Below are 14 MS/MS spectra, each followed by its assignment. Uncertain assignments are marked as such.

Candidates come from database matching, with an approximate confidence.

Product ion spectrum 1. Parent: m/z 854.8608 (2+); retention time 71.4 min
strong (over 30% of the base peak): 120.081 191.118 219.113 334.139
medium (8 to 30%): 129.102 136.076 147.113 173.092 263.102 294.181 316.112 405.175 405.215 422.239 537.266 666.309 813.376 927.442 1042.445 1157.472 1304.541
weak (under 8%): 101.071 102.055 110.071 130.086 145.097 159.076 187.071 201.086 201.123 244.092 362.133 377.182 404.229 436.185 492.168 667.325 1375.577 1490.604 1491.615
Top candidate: AFDAFN[Deamidated]DNFEDQFK - near certain
Elemental formula: C78H101N17O27 | Precursor mass error: +1.0 ppm | Bond coverage: 11 of 13 | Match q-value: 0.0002 | Protein match: Epidermal growth factor receptor pathway substrate clone 15, isoform A (Eps-15, Q9W111) | Position in protein: 1162-1175 | Neutral mass: 1707.707 Da | Stretches of unproven order: A1-F2, D7-N8
Interpreted peaks: 120.081 -> immonium F | 334.139 -> b3+ | 191.118 -> a2+ | 219.113 -> b2+ | 1157.472 -> y9+ | 263.102 -> int FD | 537.266 -> y4+ | 1304.541 -> y10+ | 129.102 -> y1-H2O+ | 405.175 -> b4+ | 294.181 -> y2+ | 666.309 -> y5+ | 1042.445 -> y8+ | 147.113 -> y1+ | 422.239 -> y3+ | 813.376 -> y6+ | 405.215 -> y3-NH3+ | 187.071 -> int DA | 130.086 -> y1-NH3+ | 404.229 -> y3-H2O+ | 244.092 -> int DQ | 1375.577 -> y11+ | 1491.615 -> y12+ 13C | 102.055 -> immonium E | 101.071 -> immonium Q | 159.076 -> int DA-CO | 377.182 -> a4+ | 1490.604 -> y12+ | 492.168 -> int FN[Deamidated]DN

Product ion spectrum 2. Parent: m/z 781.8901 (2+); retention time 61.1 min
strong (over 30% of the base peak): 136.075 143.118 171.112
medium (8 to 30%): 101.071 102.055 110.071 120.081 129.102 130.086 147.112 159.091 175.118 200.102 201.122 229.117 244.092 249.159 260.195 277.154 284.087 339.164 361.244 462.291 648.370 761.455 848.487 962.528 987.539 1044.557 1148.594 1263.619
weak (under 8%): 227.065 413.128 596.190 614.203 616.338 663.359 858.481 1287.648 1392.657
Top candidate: AVEN[Deamidated]GENSLWTTLK - near certain
Elemental formula: C68H107N17O25 | Precursor mass error: +2.1 ppm | Bond coverage: 11 of 13 | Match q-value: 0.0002 | Protein match: MICOS complex subunit Mic60 (Mitofilin, P91928) | Position in protein: 262-275 | Neutral mass: 1561.766 Da | Stretches of unproven order: A1-V2, G5-E6
Interpreted peaks: 143.118 -> a2+ | 171.112 -> b2+ | 648.370 -> y5+ | 462.291 -> y4+ | 147.112 -> y1+ | 129.102 -> y1-H2O+ | 102.055 -> immonium E | 1263.619 -> y11+ | 361.244 -> y3+ | 159.091 -> immonium W | 130.086 -> y1-NH3+ | 848.487 -> y7+ | 201.122 -> int SL | 962.528 -> y8+ | 761.455 -> y6+ | 260.195 -> y2+ | 229.117 -> int VE | 1148.594 -> y10+ | 244.092 -> int EN | 1392.657 -> y12+

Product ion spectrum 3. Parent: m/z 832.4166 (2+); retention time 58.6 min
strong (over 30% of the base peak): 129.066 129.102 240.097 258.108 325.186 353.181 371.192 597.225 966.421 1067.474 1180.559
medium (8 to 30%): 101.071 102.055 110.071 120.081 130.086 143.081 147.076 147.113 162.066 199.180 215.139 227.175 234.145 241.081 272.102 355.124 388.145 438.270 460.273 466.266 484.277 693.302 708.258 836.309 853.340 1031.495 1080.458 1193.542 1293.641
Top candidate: EQLILTLQQHASN[Ammonia-loss]GE - likely
Neutral mass: 1662.819 Da
Interpreted peaks: 258.108 -> b2+ | 353.181 -> b3-H2O+ | 240.097 -> b2-H2O+ | 371.192 -> b3+ | 597.225 -> y6+ | 1180.559 -> y11+ | 1067.474 -> y10+ | 966.421 -> y9+ | 708.258 -> y7-NH3+ | 836.309 -> y8-NH3+ | 199.180 -> int LI-CO | 102.055 -> a1+ | 101.071 -> immonium Q | 466.266 -> b4-H2O+ | 1293.641 -> y12+ | 227.175 -> int LI | 241.081 -> b2-NH3+ | 110.071 -> immonium H | 853.340 -> y8+ | 215.139 -> int LT | 484.277 -> b4+

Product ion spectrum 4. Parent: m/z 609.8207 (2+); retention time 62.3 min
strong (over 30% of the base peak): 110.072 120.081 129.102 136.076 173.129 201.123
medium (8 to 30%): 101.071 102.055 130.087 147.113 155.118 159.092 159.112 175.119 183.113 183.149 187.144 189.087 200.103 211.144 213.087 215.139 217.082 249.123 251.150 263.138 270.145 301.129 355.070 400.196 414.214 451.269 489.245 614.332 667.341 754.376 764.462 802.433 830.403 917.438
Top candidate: LSSESLLHYVA - likely
Neutral mass: 1217.627 Da
Interpreted peaks: 136.076 -> immonium Y | 110.072 -> immonium H | 173.129 -> a2+ | 201.123 -> b2+ | 489.245 -> y4+ | 183.113 -> b2-H2O+ | 102.055 -> immonium E | 270.145 -> b3-H2O+ | 802.433 -> y7+ | 414.214 -> int LHY | 451.269 -> int SLLH | 400.196 -> int HYV

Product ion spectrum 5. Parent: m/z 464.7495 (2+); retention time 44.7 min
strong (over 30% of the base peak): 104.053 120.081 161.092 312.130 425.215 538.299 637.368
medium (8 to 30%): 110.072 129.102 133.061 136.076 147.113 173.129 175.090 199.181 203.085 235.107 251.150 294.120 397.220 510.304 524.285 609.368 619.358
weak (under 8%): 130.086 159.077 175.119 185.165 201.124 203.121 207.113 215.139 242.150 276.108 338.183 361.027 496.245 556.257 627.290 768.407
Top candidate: SSHLIVMAA - near certain
Elemental formula: C40H69N11O12S | Precursor mass error: -0.4 ppm | Bond coverage: 5 of 8 | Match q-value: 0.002 | Neutral mass: 927.484 Da | Specificity: one end was not made by the enzyme | Stretches of unproven order: S1-H3
Interpreted peaks: 425.215 -> b4+ | 538.299 -> b5+ | 161.092 -> y2+ | 312.130 -> b3+ | 637.368 -> b6+ | 104.053 -> immonium M | 110.072 -> immonium H | 397.220 -> a4+ | 203.085 -> int MA | 294.120 -> b3-H2O+ | 251.150 -> int HL | 510.304 -> a5+ | 175.090 -> int MA-CO | 609.368 -> a6+ | 619.358 -> b6-H2O+ | 768.407 -> b7+ | 338.183 -> int SHL

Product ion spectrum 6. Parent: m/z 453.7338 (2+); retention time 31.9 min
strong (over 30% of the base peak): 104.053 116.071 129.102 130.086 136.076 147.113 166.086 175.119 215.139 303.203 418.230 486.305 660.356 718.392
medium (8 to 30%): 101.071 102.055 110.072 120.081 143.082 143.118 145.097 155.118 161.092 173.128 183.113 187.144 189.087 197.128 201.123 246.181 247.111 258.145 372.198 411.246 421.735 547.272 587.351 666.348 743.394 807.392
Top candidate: VM[Oxidation]IEN[Deamidated]GVK - near certain
Elemental formula: C38H67N9O14S | Precursor mass error: +0.3 ppm | Bond coverage: 7 of 7 | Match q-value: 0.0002 | Protein match: RNA cytidine acetyltransferase (l(1)G0020, Q9W3C1) | Position in protein: 12-19 | Neutral mass: 905.453 Da | Stretches of unproven order: none
Interpreted peaks: 129.102 -> y1-H2O+ | 147.113 -> y1+ | 660.356 -> y6+ | 418.230 -> y4+ | 130.086 -> y1-NH3+ | 104.053 -> immonium M | 303.203 -> y3+ | 247.111 -> b2+ | 547.272 -> y5+ | 421.735 -> precursor-CH4SO++ | 102.055 -> immonium E | 183.113 -> b2-CH4SO+ | 743.394 -> y7-CH4SO+ | 246.181 -> y2+ | 807.392 -> y7+

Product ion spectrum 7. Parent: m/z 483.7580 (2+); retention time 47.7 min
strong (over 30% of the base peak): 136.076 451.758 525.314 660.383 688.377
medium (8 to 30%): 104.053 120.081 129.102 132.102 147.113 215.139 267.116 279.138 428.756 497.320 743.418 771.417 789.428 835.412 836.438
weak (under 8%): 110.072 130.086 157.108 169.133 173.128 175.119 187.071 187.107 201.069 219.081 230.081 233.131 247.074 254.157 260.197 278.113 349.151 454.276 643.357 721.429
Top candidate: RPLSAYM[Oxidation]L - near certain
Elemental formula: C43H71N11O12S | Precursor mass error: +1.0 ppm | Bond coverage: 4 of 7 | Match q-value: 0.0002 | Neutral mass: 965.501 Da | Specificity: one end was not made by the enzyme | Stretches of unproven order: R1-S4
Interpreted peaks: 688.377 -> b6+ | 136.076 -> immonium Y | 525.314 -> b5+ | 660.383 -> a6+ | 451.758 -> precursor-CH4SO++ | 104.053 -> immonium M | 215.139 -> y2-CH4SO+ | 132.102 -> y1+ | 497.320 -> a5+ | 279.138 -> y2+ | 835.412 -> b7+ | 771.417 -> b7-CH4SO+ | 454.276 -> b4+

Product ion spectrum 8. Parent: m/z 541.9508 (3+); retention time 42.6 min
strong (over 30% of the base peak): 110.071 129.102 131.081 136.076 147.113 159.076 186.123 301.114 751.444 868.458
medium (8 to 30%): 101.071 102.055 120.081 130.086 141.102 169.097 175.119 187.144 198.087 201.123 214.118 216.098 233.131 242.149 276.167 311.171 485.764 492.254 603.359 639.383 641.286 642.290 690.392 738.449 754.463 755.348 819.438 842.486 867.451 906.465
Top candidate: SASDIN[Deamidated]GQVPSHGLLK - toss-up
Neutral mass: 1622.831 Da
Interpreted peaks: 131.081 -> a2+ | 751.444 -> y7+ | 159.076 -> b2+ | 129.102 -> y1-H2O+ | 301.114 -> int N[Deamidated]GQ | 110.071 -> immonium H | 147.113 -> y1+ | 101.071 -> immonium Q | 187.144 -> y3++ | 130.086 -> y1-NH3+ | 492.254 -> int PSHGL

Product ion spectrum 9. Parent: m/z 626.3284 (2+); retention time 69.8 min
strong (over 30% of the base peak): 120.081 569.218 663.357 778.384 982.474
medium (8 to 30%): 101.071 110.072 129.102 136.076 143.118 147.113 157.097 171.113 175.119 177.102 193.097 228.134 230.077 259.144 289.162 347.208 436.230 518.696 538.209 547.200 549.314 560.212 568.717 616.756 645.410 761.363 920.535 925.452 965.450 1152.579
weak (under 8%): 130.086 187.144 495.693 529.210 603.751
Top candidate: VGIGFN[Deamidated]NIFNR - very likely
Elemental formula: C57H86N16O16 | Precursor mass error: +1.2 ppm | Bond coverage: 10 of 10 | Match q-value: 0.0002 | Protein match: LD30155p (lost, Q9VN21) | Position in protein: 50-60 | Neutral mass: 1250.642 Da | Stretches of unproven order: none
Interpreted peaks: 982.474 -> y8+ | 778.384 -> y6+ | 663.357 -> y5+ | 120.081 -> immonium F | 925.452 -> y7+ | 143.118 -> int GI-CO | 436.230 -> y3+ | 175.119 -> y1+ | 129.102 -> a2+ | 157.097 -> b2+ | 549.314 -> y4+ | 228.134 -> int NI | 171.113 -> int GI | 1152.579 -> y10+ | 761.363 -> y6-NH3+ | 289.162 -> y2+ | 230.077 -> int N[Deamidated]N | 965.450 -> y8-NH3+

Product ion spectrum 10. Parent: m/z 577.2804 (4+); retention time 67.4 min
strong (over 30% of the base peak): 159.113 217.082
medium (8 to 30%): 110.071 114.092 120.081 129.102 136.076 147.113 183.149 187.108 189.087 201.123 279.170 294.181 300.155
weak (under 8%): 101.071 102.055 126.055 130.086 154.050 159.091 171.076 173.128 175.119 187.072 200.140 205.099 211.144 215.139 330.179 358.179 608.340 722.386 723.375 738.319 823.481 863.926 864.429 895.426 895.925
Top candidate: SVSELPIM[Oxidation]HQDW[Dioxidation]LNGKEFK - long shot
Neutral mass: 2305.092 Da
Interpreted peaks: 159.113 -> a2+ | 217.082 -> int SE | 189.087 -> int SE-CO | 187.108 -> b2+ | 129.102 -> y1-H2O+ | 120.081 -> immonium F | 294.181 -> y2+ | 147.113 -> y1+ | 183.149 -> int LP-CO | 110.071 -> immonium H | 211.144 -> int LP | 864.429 -> y14-CH4SO++ 13C | 358.179 -> int PIM[Oxidation] | 102.055 -> immonium E | 608.340 -> y5+ | 130.086 -> y1-NH3+ | 863.926 -> y14-CH4SO++ | 895.925 -> y14++ | 722.386 -> y6+ | 738.319 -> int PIM[Oxidation]HQD | 159.091 -> immonium W | 101.071 -> immonium Q

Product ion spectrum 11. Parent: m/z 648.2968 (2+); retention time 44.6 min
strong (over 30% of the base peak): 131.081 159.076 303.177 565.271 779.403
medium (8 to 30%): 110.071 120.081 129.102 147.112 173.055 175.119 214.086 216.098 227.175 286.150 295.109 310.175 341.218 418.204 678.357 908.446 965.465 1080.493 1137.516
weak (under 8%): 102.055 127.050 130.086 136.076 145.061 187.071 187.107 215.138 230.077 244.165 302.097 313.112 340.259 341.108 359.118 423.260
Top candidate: SAGN[Deamidated]GETLFDQR - near certain
Elemental formula: C53H82N16O22 | Precursor mass error: +0.1 ppm | Bond coverage: 10 of 11 | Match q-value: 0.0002 | Protein match: Puff-specific protein Bx42 (Bx42, P39736) | Position in protein: 410-421 | Neutral mass: 1294.579 Da | Stretches of unproven order: S1-A2
Interpreted peaks: 303.177 -> y2+ | 131.081 -> a2+ | 779.403 -> y6+ | 159.076 -> b2+ | 565.271 -> y4+ | 678.357 -> y5+ | 1137.516 -> y10+ | 965.465 -> y8+ | 120.081 -> immonium F | 418.204 -> y3+ | 908.446 -> y7+ | 175.119 -> y1+ | 1080.493 -> y9+ | 173.055 -> int GN[Deamidated] | 216.098 -> b3+ | 286.150 -> y2-NH3+ | 302.097 -> int N[Deamidated]GE | 313.112 -> b4-H2O+ | 359.118 -> int GN[Deamidated]GE | 145.061 -> int GN[Deamidated]-CO | 230.077 -> int GN[Deamidated]G | 215.138 -> int TL | 187.071 -> int GE | 102.055 -> immonium E

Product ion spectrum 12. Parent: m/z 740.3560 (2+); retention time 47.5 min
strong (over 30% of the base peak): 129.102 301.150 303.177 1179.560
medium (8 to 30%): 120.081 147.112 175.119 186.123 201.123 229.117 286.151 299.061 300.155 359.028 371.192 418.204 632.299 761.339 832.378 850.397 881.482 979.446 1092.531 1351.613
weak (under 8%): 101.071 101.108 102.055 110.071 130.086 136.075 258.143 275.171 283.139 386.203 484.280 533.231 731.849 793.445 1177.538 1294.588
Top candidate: KGN[Deamidated]SLFAEVDDQR - near certain
Elemental formula: C62H98N18O24 | Precursor mass error: -1.8 ppm | Bond coverage: 12 of 12 | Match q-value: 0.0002 | Neutral mass: 1478.697 Da | Stretches of unproven order: none
Interpreted peaks: 303.177 -> y2+ | 301.150 -> b3+ | 1179.560 -> y10+ | 979.446 -> y8+ | 832.378 -> y7+ | 201.123 -> int SL | 1351.613 -> y12+ | 175.119 -> y1+ | 229.117 -> int EV | 418.204 -> y3+ | 300.155 -> int AEV | 632.299 -> y5+ | 761.339 -> y6+ | 1092.531 -> y9+ | 286.151 -> y2-NH3+ | 186.123 -> b2+ | 120.081 -> immonium F | 1294.588 -> y11+ | 1177.538 -> b11+ | 101.071 -> immonium Q | 283.139 -> b3-H2O+ | 101.108 -> a1+ | 731.849 -> precursor-NH3++ | 533.231 -> y4+ | 102.055 -> immonium E

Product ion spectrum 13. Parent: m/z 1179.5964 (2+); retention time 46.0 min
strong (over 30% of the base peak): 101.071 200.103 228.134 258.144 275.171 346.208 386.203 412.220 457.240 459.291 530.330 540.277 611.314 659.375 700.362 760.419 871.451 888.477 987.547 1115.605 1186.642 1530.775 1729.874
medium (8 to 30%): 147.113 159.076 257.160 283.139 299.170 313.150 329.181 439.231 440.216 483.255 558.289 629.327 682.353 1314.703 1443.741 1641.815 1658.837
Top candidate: SAVQATAAQSEQAQVQTEALAQK - near certain
Elemental formula: C97H164N30O38 | Precursor mass error: -1.7 ppm | Bond coverage: 21 of 22 | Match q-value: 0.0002 | Protein match: Aluminum tubes, isoform G (alt, Q960Y8) | Position in protein: 566-588 | Neutral mass: 2357.178 Da | Specificity: one end was not made by the enzyme | Stretches of unproven order: S1-A2
Interpreted peaks: 346.208 -> y3+ | 258.144 -> b3+ | 888.477 -> y8+ | 228.134 -> int VQ | 611.314 -> b7-H2O+ | 760.419 -> y7+ | 530.330 -> y5+ | 200.103 -> int QA | 1530.775 -> y14+ | 459.291 -> y4+ | 275.171 -> y2+ | 457.240 -> b5+ | 1186.642 -> y11+ | 987.547 -> y9+ | 540.277 -> b6-H2O+ | 659.375 -> y6+ | 386.203 -> b4+ | 1115.605 -> y10+ | 700.362 -> b8+ | 871.451 -> y8-NH3+ | 1729.874 -> y16+ | 101.071 -> immonium Q | 629.327 -> b7+ | 682.353 -> b8-H2O+ | 159.076 -> b2+ | 299.170 -> int AVQ | 1443.741 -> y13+ | 257.160 -> y2-H2O+ | 558.289 -> b6+ | 1314.703 -> y12+ | 329.181 -> y3-NH3+ | 147.113 -> y1+ | 1658.837 -> y15+ | 1641.815 -> y15-NH3+ | 440.216 -> b5-NH3+ | 439.231 -> b5-H2O+

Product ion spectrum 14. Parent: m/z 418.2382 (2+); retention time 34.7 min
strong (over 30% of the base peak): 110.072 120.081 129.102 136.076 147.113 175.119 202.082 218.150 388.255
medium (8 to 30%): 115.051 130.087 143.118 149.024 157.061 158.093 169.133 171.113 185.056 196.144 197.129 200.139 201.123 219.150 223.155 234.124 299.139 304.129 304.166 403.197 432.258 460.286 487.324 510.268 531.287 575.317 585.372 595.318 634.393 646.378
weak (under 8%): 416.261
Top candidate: SNFVGIAK - near certain
Elemental formula: C38H62N10O11 | Precursor mass error: +2.3 ppm | Bond coverage: 5 of 7 | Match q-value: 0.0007 | Neutral mass: 834.462 Da | Specificity: one end was not made by the enzyme | Stretches of unproven order: S1-N2, G5-I6
Interpreted peaks: 120.081 -> immonium F | 388.255 -> y4+ | 202.082 -> b2+ | 218.150 -> y2+ | 129.102 -> y1-H2O+ | 147.113 -> y1+ | 130.087 -> y1-NH3+ | 185.056 -> b2-NH3+ | 487.324 -> y5+ | 201.123 -> y2-NH3+ | 634.393 -> y6+ | 304.166 -> int FVG | 200.139 -> y2-H2O+

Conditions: The sample derives from Drosophila melanogaster. Digested with trypsin. Instrument: Q Exactive, HCD.